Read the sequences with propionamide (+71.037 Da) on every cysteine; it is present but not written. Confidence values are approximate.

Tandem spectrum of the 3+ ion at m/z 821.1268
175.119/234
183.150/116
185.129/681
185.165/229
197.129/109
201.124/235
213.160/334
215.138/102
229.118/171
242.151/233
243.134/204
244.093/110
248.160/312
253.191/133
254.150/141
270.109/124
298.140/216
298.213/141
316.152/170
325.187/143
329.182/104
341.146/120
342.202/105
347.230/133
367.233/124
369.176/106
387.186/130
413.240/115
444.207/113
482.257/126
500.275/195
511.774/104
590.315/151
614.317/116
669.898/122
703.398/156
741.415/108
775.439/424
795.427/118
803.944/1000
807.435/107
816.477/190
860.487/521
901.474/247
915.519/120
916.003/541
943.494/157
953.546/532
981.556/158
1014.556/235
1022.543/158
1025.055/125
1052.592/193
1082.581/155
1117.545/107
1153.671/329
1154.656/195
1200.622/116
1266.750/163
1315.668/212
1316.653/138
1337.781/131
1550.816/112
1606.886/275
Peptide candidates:
1. ALLDSLQLGPDALTVHLINEVTK selected as M+1, 60%
2. ALLDSLQ(deam)LGPDALTVHLINEVTK, 30%
The 1 Da shift has two readings: isotope or deamidation.
From protein: Neutral alpha-glucosidase AB (GANAB, F1N6Y1)
Residues: 62-84
Protein's organism: Bos taurus
Measured neutral mass: 2460.359 Da (M+1 peak)
Ion assignments (best match): 248.160 -> y_2+ | 347.230 -> y_3+ | 590.315 -> y_5+ | 703.398 -> y_6+ | 816.477 -> y_7+ | 953.546 -> y_8+ | 1153.671 -> y_10+ | 1266.750 -> y_11+ | 1337.781 -> y_12+ | 775.439 -> y_14++ | 1606.886 -> y_15+ | 803.944 -> y_15++ | 860.487 -> y_16++ | 185.129 -> b_2+ | 298.213 -> b_3+ | 413.240 -> b_4+ | 500.275 -> b_5+ | 741.415 -> b_7+ | 795.427 -> y_15-NH3++ | 915.519 -> y_17-H2O++ | 916.003 -> y_17-NH3++ | 482.257 -> b_5-H2O+ | 197.129 -> internal-LT-H2O | 201.124 -> internal-SL | 215.138 -> internal-LT | 229.118 -> internal-LD | 242.151 -> internal-LQ | 244.093 -> internal-NE | 270.109 -> internal-GPD | 298.140 -> internal-LDS-H2O | 316.152 -> internal-LDS | 329.182 -> internal-SLQ | 341.146 -> internal-GPDA | 342.202 -> internal-LLD | 444.207 -> internal-DSLQ

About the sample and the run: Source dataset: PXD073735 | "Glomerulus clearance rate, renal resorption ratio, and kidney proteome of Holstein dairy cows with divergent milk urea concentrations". Biological source: Bos taurus. Conditions of this sample: strain: German Holstein; material: kidney cortex and medulla; medium: total mixed ration, 15% crude protein. Proteolysis: trypsin. Mass spectrometer used: Q Exactive HF.